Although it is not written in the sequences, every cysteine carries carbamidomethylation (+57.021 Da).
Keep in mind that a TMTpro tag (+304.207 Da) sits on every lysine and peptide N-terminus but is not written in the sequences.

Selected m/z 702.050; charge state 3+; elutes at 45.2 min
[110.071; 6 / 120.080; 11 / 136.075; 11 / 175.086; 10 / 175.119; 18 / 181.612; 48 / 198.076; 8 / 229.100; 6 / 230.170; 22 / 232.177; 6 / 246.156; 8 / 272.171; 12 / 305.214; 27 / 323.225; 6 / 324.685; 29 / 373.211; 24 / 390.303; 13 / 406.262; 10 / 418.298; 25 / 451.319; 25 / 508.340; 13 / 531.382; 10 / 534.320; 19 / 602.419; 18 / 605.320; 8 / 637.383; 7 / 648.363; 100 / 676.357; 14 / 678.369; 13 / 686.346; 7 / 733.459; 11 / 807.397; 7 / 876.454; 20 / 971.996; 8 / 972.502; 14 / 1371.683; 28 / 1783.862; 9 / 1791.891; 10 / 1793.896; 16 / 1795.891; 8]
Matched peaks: 451.319 = y1+ +K; 1371.683 = y9+; 686.346 = y9++; 418.298 = b1+ +L; 531.382 = b2+ +L; 602.419 = b3+ +A; 733.459 = b4+ +M; 390.303 = a1+; 305.214 = tag ion
Plausible peptides: {"LLAMPPNETCTVK, carrying a sodium ion in place of a proton (+21.982 Da) at an undetermined site": "40%"}
Observed mass: 2103.128 Da

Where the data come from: Sample origin: Homo sapiens. Sample conditions: material: Merkel cell carcinoma cells. Proteolytic enzyme: trypsin. The measurements used Orbitrap Eclipse as the mass spectrometer and HCD for fragmentation.